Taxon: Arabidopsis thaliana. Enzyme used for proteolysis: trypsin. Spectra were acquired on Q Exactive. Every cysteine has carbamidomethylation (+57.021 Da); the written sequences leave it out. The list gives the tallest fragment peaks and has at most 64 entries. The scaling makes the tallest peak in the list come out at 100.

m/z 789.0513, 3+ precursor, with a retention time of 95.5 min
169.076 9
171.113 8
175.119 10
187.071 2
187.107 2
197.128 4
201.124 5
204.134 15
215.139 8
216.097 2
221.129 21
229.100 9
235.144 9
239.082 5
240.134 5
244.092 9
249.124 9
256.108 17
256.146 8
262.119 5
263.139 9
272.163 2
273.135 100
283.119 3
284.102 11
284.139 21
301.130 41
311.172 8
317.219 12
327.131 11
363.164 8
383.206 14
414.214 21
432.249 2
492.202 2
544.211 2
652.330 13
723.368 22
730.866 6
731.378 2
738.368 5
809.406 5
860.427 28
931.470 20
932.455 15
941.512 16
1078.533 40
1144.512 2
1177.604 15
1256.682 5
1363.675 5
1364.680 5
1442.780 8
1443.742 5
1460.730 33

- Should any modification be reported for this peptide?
  None to report.

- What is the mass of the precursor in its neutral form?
  A neutral mass of 2364.132 Da follows from (m/z − 1.00728) × 3.

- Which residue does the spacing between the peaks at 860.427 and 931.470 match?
  The peaks are 71.043 apart, matching alanine (A) with residue mass 71.037.

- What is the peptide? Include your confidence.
  NWITFNEPWVFAHAGYDLGK
Confidence: almost certain

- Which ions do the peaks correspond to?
  204.134 is y2 | 317.219 is y3 | 432.249 is y4 | 652.330 is y6 | 723.368 is y7 | 860.427 is y8 | 931.470 is y9 | 1078.533 is y10 | 1177.604 is y11 | 1363.675 is y12 | 1460.730 is y13 | 730.866 is y13 2+ | 301.130 is b2 | 414.214 is b3 | 187.107 is y2-NH3 | 283.119 is b2-H2O | 284.102 is b2-NH3 | 273.135 is a2 | 171.113 is int(LG) | 197.128 is int(IT-H2O) | 215.139 is int(IT) | 216.097 is int(NE-CO) | 221.129 is int(TF-CO) | 244.092 is int(NE) | 249.124 is int(TF) | 256.146 is int(PW-CO) | 262.119 is int(FN) | 284.139 is int(PW) | 363.164 is int(TFN) | 383.206 is int(PWV) | 738.368 is int(PWVFAH) | 1364.680 is y12 isotope

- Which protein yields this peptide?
  Beta-glucosidase 21 (BGLU21, Q9C525), residues 198 to 217 (not unique: other genes encoding it, 1).

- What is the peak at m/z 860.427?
  Identity of m/z 860.427: y8 - the last 8 residues (HAGYDLGK), charge 1+.

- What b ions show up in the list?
  b2 and b3.

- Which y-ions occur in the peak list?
  y2, y3, y4, y6, y7, y8, y9, y10, y11, y12 and y13.